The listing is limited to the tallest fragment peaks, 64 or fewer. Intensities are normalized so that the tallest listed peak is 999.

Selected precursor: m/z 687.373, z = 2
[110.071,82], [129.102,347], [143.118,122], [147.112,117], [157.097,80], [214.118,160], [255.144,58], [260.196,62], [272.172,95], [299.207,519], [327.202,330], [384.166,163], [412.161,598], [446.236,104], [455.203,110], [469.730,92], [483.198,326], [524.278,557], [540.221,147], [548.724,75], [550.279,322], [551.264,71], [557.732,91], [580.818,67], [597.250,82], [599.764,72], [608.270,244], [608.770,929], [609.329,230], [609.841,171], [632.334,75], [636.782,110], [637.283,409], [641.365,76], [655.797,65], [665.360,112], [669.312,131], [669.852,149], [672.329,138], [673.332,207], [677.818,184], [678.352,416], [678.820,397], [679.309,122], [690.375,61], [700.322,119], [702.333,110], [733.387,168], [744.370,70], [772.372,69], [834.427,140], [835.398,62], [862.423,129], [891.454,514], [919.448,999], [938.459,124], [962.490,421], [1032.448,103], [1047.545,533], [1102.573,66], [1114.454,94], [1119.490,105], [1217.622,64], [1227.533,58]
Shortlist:
1. GVGIKGETSTATPR	firm
Monoisotopic mass: 1372.7310 Da; Observed mass: 1372.731 Da; Residues whose order the peaks leave open: G1-V2, S9-T12, P13-R14
Peak assignments:
| m/z | ion |
|---|---|
| 129.102 | a2 |
| 157.097 | b2 |
| 214.118 | b3 |
| 255.144 | y2-NH3 |
| 272.172 | y2 |
| 299.207 | a4 |
| 327.202 | b4 |
| 524.278 | y10^2 |
| 580.818 | y11^2 |
| 609.329 | y12^2 |
| 632.334 | y6 |
| 641.365 | b7 |
| 733.387 | y7 |
| 862.423 | y8 |
| 919.448 | y9 |
| 1047.545 | y10 |
| 1102.573 | b12 |

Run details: Experimental condition: run type: standard. The spectra were recorded with HCD fragmentation. No biological sample was used; the peptides were synthesised.